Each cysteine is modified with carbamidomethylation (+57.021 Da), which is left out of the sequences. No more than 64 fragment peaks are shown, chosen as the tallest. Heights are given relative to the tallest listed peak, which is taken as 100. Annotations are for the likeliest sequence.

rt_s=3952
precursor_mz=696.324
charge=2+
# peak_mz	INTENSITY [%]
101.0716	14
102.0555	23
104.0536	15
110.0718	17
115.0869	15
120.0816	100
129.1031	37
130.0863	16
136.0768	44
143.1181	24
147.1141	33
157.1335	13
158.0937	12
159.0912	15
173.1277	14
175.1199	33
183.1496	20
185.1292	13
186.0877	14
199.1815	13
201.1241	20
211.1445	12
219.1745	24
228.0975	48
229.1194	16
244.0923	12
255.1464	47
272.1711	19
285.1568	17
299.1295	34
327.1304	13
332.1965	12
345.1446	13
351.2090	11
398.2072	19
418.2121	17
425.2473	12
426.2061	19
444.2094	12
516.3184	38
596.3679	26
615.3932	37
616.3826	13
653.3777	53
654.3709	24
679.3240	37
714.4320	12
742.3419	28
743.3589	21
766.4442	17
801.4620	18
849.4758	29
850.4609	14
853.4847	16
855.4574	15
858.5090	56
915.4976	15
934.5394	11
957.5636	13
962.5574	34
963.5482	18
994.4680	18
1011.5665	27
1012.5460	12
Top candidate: not identified
Measured neutral mass: 1390.633 Da

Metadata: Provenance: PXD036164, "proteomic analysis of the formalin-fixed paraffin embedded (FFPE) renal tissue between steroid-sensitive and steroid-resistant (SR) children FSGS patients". The sample analysed here came from Homo sapiens. The sample: material: kidney biopsy, formalin-fixed paraffin-embedded; clinical group: focal segmental glomerulosclerosis (children). Proteins were proteolysed with trypsin. Acquisition details: instrument Q Exactive HF, fragmentation HCD.